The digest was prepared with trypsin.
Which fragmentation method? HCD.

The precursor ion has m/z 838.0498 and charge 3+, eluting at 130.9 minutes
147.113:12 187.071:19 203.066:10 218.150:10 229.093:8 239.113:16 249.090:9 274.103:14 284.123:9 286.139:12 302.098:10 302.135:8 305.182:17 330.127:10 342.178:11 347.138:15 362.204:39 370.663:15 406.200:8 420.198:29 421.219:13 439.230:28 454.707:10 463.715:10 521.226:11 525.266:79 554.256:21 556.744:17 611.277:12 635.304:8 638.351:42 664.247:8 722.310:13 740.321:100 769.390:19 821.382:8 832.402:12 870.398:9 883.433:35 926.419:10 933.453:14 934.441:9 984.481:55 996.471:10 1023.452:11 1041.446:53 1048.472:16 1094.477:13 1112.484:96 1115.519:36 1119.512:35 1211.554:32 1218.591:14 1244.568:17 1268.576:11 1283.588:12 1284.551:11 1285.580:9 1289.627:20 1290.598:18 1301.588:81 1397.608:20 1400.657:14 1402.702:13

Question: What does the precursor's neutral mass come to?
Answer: In daltons, 2511.128, from (m/z − 1.00728) × 3.

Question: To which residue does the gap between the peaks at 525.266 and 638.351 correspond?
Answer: gap=113.085; residue=leucine or isoleucine (L/I); residue mass=113.084

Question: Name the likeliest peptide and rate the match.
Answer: HTSIN[+0.9840]GEVSDAVGEMTNMIYGSAK
Certainty: confident, 99%

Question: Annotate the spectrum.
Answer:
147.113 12 y1
187.071 19 int GE
203.066 10 int SD
218.150 10 y2
229.093 8 ?
239.113 16 b2
249.090 9 ?
274.103 14 int SDA
284.123 9 int VSD-H2O
286.139 12 int IN[+0.9840]G
302.098 10 int N[+0.9840]GE
302.135 8 int VSD
305.182 17 y3
330.127 10 ?
342.178 11 ?
347.138 15 int MTN
362.204 39 y4
370.663 15 b7²⁺
406.200 8 ?
420.198 29 b8²⁺
421.219 13 b4-H2O
439.230 28 b4
454.707 10 b9-H2O²⁺
463.715 10 b9²⁺
521.226 11 b10²⁺
525.266 79 y5
554.256 21 b5
556.744 17 b11²⁺
611.277 12 b6
635.304 8 ?
638.351 42 y6
664.247 8 ?
722.310 13 b7-H2O
740.321 100 b7
769.390 19 y7
821.382 8 b8-H2O
832.402 12 ?
870.398 9 ?
883.433 35 y8
926.419 10 b9
933.453 14 ?
934.441 9 ?
984.481 55 y9
996.471 10 ?
1023.452 11 ?
1041.446 53 b10
1048.472 16 ?
1094.477 13 b11-H2O
1112.484 96 b11
1115.519 36 y10
1119.512 35 ?
1211.554 32 b12
1218.591 14 ?
1244.568 17 y11
1268.576 11 b13
1283.588 12 ?
1284.551 11 y12-NH3
1285.580 9 ?
1289.627 20 ?
1290.598 18 ?
1301.588 81 y12
1397.608 20 b14
1400.657 14 y13
1402.702 13 ?

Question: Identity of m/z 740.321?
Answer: You are looking at b7 at m/z 740.321, which corresponds to the first 7 residues (HTSINGE), charge 1+.

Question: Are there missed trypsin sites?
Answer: It has none.

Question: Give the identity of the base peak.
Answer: m/z 740.321 is due to b7, that is, the first 7 residues (HTSINGE), charge 1+.

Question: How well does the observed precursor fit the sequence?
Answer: Expected m/z 838.0492; deviation +0.7 ppm.